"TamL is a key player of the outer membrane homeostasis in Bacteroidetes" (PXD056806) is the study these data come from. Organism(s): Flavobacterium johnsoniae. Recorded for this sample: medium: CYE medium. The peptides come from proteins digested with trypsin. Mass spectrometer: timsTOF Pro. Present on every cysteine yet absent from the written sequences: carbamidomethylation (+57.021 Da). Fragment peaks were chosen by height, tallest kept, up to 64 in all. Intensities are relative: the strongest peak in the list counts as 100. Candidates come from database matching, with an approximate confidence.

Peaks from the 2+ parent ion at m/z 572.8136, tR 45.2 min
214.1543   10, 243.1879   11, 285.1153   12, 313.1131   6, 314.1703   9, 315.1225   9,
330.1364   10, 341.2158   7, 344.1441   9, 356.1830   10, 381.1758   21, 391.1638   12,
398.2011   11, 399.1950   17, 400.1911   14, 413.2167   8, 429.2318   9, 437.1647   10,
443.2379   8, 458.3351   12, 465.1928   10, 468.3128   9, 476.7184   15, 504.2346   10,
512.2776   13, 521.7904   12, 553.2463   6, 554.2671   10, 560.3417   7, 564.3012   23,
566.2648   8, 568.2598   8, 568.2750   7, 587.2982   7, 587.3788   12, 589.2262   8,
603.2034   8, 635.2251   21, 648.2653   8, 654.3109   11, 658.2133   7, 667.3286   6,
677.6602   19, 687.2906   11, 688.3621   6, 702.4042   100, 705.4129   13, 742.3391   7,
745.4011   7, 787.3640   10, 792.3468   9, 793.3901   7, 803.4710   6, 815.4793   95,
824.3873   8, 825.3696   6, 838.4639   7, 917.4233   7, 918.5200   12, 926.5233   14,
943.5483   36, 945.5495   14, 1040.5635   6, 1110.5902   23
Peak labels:
458.3351 → y4
587.3788 → y5
702.4042 → y6
815.4793 → y7
943.5483 → y8
330.1364 → b3
687.2906 → b6
926.5233 → y8-17
1040.5635 → y9-17
313.1131 → b3-17
564.3012 → parent-17^2+
344.1441 → internal-DEV
Suggested sequence: SNQLDEVVIK (confidence 0.99)
Modifications: none
Theoretical neutral mass: 1143.6136 Da
Error: -0.8 ppm
Bond coverage: 5 of 9
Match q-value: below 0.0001
From protein: TonB-dependent Receptor Plug Domain (SAMN05444388_101504, A0A1M5GPF1)
Location: 244-253
Organism: Flavobacterium johnsoniae